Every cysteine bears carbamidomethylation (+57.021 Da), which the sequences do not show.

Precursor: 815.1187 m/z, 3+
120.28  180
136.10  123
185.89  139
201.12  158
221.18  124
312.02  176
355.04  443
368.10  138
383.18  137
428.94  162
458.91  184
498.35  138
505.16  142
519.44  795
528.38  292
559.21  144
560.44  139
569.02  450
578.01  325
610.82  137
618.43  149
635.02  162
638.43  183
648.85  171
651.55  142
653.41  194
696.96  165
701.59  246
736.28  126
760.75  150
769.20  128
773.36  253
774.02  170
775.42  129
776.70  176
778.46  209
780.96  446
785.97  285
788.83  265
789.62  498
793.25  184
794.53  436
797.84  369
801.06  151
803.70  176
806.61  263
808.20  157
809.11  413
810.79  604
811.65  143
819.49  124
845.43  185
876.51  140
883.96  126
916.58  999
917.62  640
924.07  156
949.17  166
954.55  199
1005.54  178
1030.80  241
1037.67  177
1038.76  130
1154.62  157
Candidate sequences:
#1 QRLQDDVVTVFILPPSFAELR - 90%
Calculated mass: 2442.3271 Da | Mass error: +2.9 ppm | Intensity explained: 28% | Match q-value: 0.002 | Protein: Guanylate kinase (gmk, A0A1S1P5K1) | Species: Methylorubrum extorquens | Stretches of unproven order: Q1-V8, P15-R21
Explained peaks:
120.28 → imm F
458.91 → y8++
498.35 → a4
528.38 → b9++
569.02 → b10-H2O++
578.01 → b10++
651.55 → b11++
809.11 → prec-H2O+++
819.49 → y7
916.58 → y8
917.62 → y8 isotope
954.55 → b8
1154.62 → b10

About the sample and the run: Biological source: Methylorubrum extorquens PA1. Sample details: strain: PA1; material: bacterial cells; setting: in planta (Arabidopsis thaliana phyllosphere). The protein sample was treated with trypsin for digestion. Data were collected with HCD fragmentation on Orbitrap Fusion. Low-resolution MS/MS; allow 0.5 m/z on fragment masses.